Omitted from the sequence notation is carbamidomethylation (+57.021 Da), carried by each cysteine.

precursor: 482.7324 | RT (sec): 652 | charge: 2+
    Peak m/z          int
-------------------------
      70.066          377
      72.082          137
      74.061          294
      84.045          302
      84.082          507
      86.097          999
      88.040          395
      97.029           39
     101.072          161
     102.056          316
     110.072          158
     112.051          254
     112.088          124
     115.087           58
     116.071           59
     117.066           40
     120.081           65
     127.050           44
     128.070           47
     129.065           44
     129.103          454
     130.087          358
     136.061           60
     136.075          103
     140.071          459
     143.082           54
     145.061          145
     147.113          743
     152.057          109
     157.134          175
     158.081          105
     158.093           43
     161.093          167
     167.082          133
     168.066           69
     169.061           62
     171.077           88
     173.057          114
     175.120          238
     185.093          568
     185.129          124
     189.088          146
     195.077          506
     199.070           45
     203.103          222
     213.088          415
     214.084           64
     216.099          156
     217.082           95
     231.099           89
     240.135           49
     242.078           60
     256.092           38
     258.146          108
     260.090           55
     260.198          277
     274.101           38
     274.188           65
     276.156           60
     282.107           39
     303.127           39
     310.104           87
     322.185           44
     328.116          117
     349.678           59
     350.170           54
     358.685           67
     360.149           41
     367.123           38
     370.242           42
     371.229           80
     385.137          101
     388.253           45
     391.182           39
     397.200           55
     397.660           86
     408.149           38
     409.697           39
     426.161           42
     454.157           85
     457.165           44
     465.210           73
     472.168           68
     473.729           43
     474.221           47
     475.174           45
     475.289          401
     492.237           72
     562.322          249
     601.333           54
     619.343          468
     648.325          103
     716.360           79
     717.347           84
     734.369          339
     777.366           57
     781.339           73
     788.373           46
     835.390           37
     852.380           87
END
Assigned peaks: [(74.061, "Imm-T"), (84.045, "Imm-E-H2O"), (84.082, "Imm-K-NH3"), (86.097, "Imm-L/I"), (88.040, "Imm-D"), (101.072, "Imm-Q"), (102.056, "a1+"), (129.103, "y1-H2O+"), (130.087, "y1-NH3+"), (147.113, "y1+"), (203.103, "a2+"), (213.088, "b2-H2O+"), (231.099, "b2+"), (242.078, "internal DGS-H2O"), (260.090, "internal DGS"), (260.198, "y2+"), (328.116, "b3-H2O+"), (358.685, "y7-H2O++"), (360.149, "internal GSSQ"), (371.229, "y3-NH3+"), (385.137, "b4-H2O+"), (388.253, "y3+"), (409.697, "y8-NH3++"), (472.168, "b5-H2O+"), (473.729, "precursor-H2O++"), (474.221, "precursor-NH3++"), (475.289, "y4+"), (562.322, "y5+"), (601.333, "y6-H2O+"), (619.343, "y6+"), (716.360, "y7-H2O+"), (717.347, "y7-NH3+"), (734.369, "y7+")]
Match: ETDGSSQIK
Confidence in the match: 99%
Close rivals: -
Mods: none | Elemental formula: C38H65N11O18 | Calculated mass: 963.4509 Da | Mass error: -0.7 ppm | Share of listed intensity explained: 53% | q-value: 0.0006 | Protein: General transcription factor II-I (GTF2I, P78347) | Position in protein: 983-991 | Neutral mass: 963.450 Da | Order not shown by the fragments: E1-T2

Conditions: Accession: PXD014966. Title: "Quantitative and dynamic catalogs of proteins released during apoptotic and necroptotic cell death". The sample is from Homo sapiens. Recorded for this sample: time: 3 h; method: label-free. Protease for the digest: trypsin. The fragmentation method was HCD.